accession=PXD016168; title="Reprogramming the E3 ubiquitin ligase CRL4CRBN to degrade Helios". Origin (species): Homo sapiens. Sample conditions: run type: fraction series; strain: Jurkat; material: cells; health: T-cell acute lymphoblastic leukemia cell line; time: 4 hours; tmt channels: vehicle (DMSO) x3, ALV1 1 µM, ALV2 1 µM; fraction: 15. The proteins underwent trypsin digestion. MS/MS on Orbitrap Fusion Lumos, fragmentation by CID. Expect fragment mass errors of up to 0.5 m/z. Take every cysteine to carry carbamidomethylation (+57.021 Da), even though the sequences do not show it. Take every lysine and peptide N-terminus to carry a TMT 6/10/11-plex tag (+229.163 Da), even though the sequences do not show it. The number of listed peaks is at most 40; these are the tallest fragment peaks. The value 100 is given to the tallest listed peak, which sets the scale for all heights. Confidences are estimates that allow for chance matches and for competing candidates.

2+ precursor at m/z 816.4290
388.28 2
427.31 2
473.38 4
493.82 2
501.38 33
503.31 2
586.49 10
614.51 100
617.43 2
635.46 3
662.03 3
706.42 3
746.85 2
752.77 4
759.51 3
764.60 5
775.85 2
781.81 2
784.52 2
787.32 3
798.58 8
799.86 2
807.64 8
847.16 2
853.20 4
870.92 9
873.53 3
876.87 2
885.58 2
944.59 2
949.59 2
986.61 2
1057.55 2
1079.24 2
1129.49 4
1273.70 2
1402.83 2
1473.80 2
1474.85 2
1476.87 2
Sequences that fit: {"SGENAANIASELAR": 0.90}
Molecular formula: C64[13C]4H115N20[15N]O25 | Theoretical neutral mass: 1630.8478 Da | Explained intensity: 6% | Bonds covered: 4 of 13 | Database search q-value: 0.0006 | Protein match: Adhesion G protein-coupled receptor L1 (ADGRL1, O94910) | Observed mass: 1630.843 Da
Fragment annotation: 503.31: b3, 807.64: parent-H2O^2+, 944.59: y9, 986.61: b8, 1273.70: b11